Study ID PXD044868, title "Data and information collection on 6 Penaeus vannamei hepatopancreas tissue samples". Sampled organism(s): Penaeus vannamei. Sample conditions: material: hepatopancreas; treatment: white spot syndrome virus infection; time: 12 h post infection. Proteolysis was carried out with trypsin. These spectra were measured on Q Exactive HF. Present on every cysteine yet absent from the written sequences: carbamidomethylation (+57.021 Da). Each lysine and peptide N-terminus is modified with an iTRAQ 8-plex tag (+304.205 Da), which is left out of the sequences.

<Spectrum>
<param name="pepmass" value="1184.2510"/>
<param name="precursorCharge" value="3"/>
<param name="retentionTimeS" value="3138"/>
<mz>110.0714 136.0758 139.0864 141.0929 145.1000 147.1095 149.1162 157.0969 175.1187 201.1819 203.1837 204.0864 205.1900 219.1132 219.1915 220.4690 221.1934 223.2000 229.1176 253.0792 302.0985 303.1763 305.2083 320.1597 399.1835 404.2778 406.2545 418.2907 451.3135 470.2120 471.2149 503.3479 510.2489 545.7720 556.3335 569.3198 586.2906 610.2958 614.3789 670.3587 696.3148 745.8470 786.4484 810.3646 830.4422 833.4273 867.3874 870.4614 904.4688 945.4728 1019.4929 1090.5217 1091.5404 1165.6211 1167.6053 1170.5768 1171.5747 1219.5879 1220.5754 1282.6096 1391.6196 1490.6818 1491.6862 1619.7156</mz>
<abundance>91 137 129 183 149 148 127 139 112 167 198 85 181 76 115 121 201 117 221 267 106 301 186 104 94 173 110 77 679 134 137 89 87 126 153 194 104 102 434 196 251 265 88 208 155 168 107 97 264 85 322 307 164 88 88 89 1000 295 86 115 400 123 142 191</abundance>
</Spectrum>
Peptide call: TYTYADAEGDVELSTFALQPEDTDYK
Confidence: very strong
Modified residues: only the fixed ones
Theoretical neutral mass: 3549.7136 Da
Error: +4.9 ppm
Bonds covered: 16 of 25
From protein: Glucosylceramidase (C7M84_005257, A0A3R7P5P5)
Residues: 156-181
Measured neutral mass: 3549.731 Da
Marked peaks:
- y1, 451.31
- y2, 614.38
- y4, 830.44
- y5, 945.47
- y7, 1171.57
- y7 2+, 586.29
- y24 2+, 1491.69
- b1, 406.25
- b2, 569.32
- b3, 670.36
- b4, 833.43
- b5, 904.47
- b6, 1019.49
- b7, 1090.52
- b8, 1219.59
- b10, 1391.62
- b11, 1490.68
- b12, 1619.72
- y8-NH3, 1282.61
- internal VE, 229.12
- internal TFA, 320.16
- Y immonium, 136.08
- cleaved tag, 305.21